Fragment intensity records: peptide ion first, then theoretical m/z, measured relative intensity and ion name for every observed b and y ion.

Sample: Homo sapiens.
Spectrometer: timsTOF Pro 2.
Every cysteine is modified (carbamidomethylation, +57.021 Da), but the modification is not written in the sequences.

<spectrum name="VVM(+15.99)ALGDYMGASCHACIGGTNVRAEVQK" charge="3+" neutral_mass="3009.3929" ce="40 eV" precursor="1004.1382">
<mzs>346.180 417.217 503.282 530.301 587.322 636.357 702.349 751.891 790.339 865.412 900.436 979.470 996.453 1007.981 1073.501 1212.546 1241.057 1406.635 1432.651</mzs>
<intensities>37 30 45 48 58 4 43 4 17 15 47 100 34 53 58 31 27 29 74</intensities>
<ion>"b3" "b4" "y4" "b5" "b6" "y12^2" "b7" "y14^2" "b15^2" "b8" "y16^2" "y18^2" "b9" "y19^2" "y20^2" "y22^2" "y23^2" "y26^2" "b27^2"</ion>
</spectrum>

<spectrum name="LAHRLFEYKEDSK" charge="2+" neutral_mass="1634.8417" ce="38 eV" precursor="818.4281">
<mzs>322.187 349.172 769.373 867.484 1402.711 1451.728</mzs>
<intensities>100 94 10 76 56 53</intensities>
<ion>"b3" "y3" "y6" "b7" "b11" "y11"</ion>
</spectrum>

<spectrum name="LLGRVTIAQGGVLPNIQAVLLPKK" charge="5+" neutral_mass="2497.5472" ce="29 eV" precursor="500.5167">
<mzs>372.261 412.771 440.298 485.345 505.311 598.429 610.890 640.414 697.497 753.498 768.534 824.535 896.593 952.594 1009.677 1066.637 1123.720 1165.705</mzs>
<intensities>73 35 34 20 34 100 34 17 29 23 21 35 21 35 35 26 24 11</intensities>
<ion>"y3" "b8^2" "b4" "y4" "b10^2" "y5" "y11^2" "b6" "y6" "b7" "y7" "b8" "y8" "b9" "y9" "b11" "y10" "b12"</ion>
</spectrum>

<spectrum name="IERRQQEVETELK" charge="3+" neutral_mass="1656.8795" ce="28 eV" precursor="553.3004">
<mzs>260.197 278.172 342.201 470.752 488.253 490.287 520.286 555.336 584.807 619.330 635.331 683.395 699.852 708.384 718.398 756.394 847.441 1103.558</mzs>
<intensities>30 14 16 18 17 6 6 9 12 9 28 11 100 12 9 57 9 6</intensities>
<ion>"y2" "b4^2" "b5^2" "b7^2" "y8^2" "y4" "b8^2" "b4" "b9^2" "y5" "b10^2" "b5" "b11^2" "y11^2" "y6" "b12^2" "y7" "y9"</ion>
</spectrum>

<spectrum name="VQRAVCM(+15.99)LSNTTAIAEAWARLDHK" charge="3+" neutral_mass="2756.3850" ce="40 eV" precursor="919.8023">
<mzs>284.172 399.199 512.283 563.294 638.810 714.372 724.853 739.421 741.397 892.458 925.500 974.491 1022.518 1125.580 1196.617 1237.618 1276.614 1306.147 1380.738 1481.786</mzs>
<intensities>100 65 83 41 74 54 89 47 50 74 15 59 84 66 7 87 29 69 19 48</intensities>
<ion>"y2" "y3" "y4" "y9^2" "b11^2" "b6" "b13^2" "y6" "y13^2" "y16^2" "y7" "b8" "y18^2" "y9" "y10" "b22^2" "b11" "b23^2" "y12" "y13"</ion>
</spectrum>

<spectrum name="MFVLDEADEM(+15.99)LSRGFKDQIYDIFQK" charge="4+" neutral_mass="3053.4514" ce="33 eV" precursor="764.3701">
<mzs>279.116 378.185 422.240 491.269 535.324 606.296 813.414 872.954 921.402 926.498 929.497 1003.014 1054.557 1067.536 1125.049 1160.568 1169.584 1203.061 1225.089</mzs>
<intensities>100 43 4 25 21 20 28 41 8 7 32 25 22 29 22 38 7 49 16</intensities>
<ion>"b2" "b3" "y3" "b4" "y4" "b5" "y6" "y14^2" "b8" "y7" "y15^2" "y16^2" "y8" "y17^2" "y18^2" "y19^2" "y9" "b20^2" "y20^2"</ion>
</spectrum>

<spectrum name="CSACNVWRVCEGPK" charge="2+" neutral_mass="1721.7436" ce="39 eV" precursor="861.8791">
<mzs>301.187 590.260 689.329 1034.429 1133.498 1479.593</mzs>
<intensities>100 67 40 79 11 55</intensities>
<ion>"y3" "y5" "y6" "b8" "b9" "b12"</ion>
</spectrum>

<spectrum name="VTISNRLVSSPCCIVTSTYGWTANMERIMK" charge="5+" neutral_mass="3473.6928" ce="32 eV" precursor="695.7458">
<mzs>577.830 668.829 671.383 737.861 750.360 784.468 794.403 800.884 807.422 844.400 883.536 894.461 894.924 944.458 970.568 1001.000 1057.600 1253.073 1279.629 1687.793</mzs>
<intensities>65 81 43 68 64 44 54 72 48 71 56 15 67 100 61 73 56 6 64 6</intensities>
<ion>"b11^2" "y11^2" "b6" "b13^2" "y12^2" "b7" "b14^2" "y13^2" "y6" "y14^2" "b8" "b16^2" "y15^2" "y16^2" "b9" "y17^2" "b10" "y21^2" "y10" "y14"</ion>
</spectrum>

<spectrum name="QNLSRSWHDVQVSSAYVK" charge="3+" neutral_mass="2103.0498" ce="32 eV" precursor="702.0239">
<mzs>409.245 441.240 505.252 562.765 567.314 599.326 612.299 616.817 654.346 676.329 686.358 709.857 725.863 753.414 769.379 848.414 872.437 874.939 881.473 929.945 931.481 979.479 980.541 1095.568 1124.523 1223.592 1351.650</mzs>
<intensities>42 69 65 62 49 38 72 45 47 76 60 58 65 33 36 77 48 100 49 23 61 44 39 56 51 16 26</intensities>
<ion>"y3" "y8^2" "b8^2" "b9^2" "y5" "b5" "b10^2" "y11^2" "y6" "b11^2" "b6" "y12^2" "b12^2" "y7" "b13^2" "b15^2" "b7" "y15^2" "y8" "b16^2" "y16^2" "b17^2" "y9" "y10" "b9" "b10" "b11"</ion>
</spectrum>

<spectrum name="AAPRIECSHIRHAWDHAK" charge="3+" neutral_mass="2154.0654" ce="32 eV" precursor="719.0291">
<mzs>638.362 646.338 823.884 843.426 864.411 900.939 969.469</mzs>
<intensities>40 91 60 100 32 72 44</intensities>
<ion>"b6" "b11^2" "y13^2" "b14^2" "y7" "b15^2" "b16^2"</ion>
</spectrum>

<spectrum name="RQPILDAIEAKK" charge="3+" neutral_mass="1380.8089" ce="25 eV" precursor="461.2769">
<mzs>275.208 285.167 294.689 330.208 346.245 387.721 444.263 475.287 495.304 588.372 608.388 659.409 723.415 774.436 794.452 887.520 907.536 1107.616</mzs>
<intensities>50 30 40 44 25 44 31 100 45 16 29 32 37 51 77 27 42 19</intensities>
<ion>"y2" "b2" "y5^2" "y6^2" "y3" "y7^2" "y8^2" "y4" "b4" "y5" "b5" "y6" "b6" "y7" "b7" "y8" "b8" "b10"</ion>
</spectrum>

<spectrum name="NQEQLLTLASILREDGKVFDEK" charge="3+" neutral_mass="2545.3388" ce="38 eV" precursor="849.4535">
<mzs>243.109 276.155 372.151 500.210 613.294 637.319 726.378 765.414 803.925 822.436 827.426 860.467 910.991 940.510 967.533 1024.075 1088.105 1098.579 1136.103 1152.626</mzs>
<intensities>47 43 42 57 31 32 32 90 49 29 26 82 48 44 43 100 21 39 27 64</intensities>
<ion>"b2" "y2" "b3" "b4" "b5" "y5" "b6" "y6" "y14^2" "y7" "b7" "y15^2" "y16^2" "b8" "y17^2" "y18^2" "y19^2" "b10" "b20^2" "y20^2"</ion>
</spectrum>

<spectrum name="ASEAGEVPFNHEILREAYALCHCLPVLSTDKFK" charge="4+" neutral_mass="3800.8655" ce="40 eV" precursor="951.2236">
<mzs>288.119 294.181 359.156 416.178 517.798 545.220 638.351 644.289 654.355 722.884 725.383 976.492 1007.487 1034.588 1043.005 1332.188</mzs>
<intensities>38 26 78 80 73 44 57 76 70 23 44 100 18 47 42 83</intensities>
<ion>"b3" "y2" "b4" "b5" "y9^2" "b6" "y5" "b7" "y11^2" "y12^2" "y6" "y16^2" "b18^2" "y9" "b19^2" "y22^2"</ion>
</spectrum>

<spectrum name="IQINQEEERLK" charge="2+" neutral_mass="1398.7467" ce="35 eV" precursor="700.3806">
<mzs>242.150 355.234 416.298 469.277 545.341 597.336 674.383 803.426 931.484 1045.527 1140.564 1158.611 1253.648</mzs>
<intensities>88 78 100 49 85 74 60 77 10 87 43 62 37</intensities>
<ion>"b2" "b3" "y3" "b4" "y4" "b5" "y5" "y6" "y7" "y8" "b9" "y9" "b10"</ion>
</spectrum>